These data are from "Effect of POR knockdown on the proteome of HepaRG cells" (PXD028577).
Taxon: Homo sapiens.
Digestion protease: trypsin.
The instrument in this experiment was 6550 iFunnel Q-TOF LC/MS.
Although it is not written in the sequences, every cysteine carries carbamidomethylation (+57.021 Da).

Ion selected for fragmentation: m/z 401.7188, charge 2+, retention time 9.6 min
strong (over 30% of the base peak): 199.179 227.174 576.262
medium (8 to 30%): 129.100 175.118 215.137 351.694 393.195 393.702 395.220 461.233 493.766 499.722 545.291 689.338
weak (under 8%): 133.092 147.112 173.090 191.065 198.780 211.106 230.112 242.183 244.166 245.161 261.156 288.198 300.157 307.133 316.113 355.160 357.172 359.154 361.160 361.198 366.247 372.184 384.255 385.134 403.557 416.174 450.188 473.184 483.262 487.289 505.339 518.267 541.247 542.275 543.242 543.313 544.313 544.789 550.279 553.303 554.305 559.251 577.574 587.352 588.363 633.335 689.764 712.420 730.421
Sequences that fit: {"LLDAENK": 0.98}
Formula: C34H59N9O13
Calculated monoisotopic mass: 801.4232 Da
Matched intensity: 50%
Cleavages seen: 5 of 6
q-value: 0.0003
Protein: Beta-glucuronidase (GUSB, P08236)
Observed mass: 801.423 Da
Assignments: 129.100 [y1-H2O], 147.112 [y1], 199.179 [a2], 227.174 [b2], 261.156 [y2], 316.113 [internal DAE], 372.184 [y3-H2O], 395.220 [b4-H2O], 461.233 [y4], 542.275 [b5], 576.262 [y5], 689.338 [y6]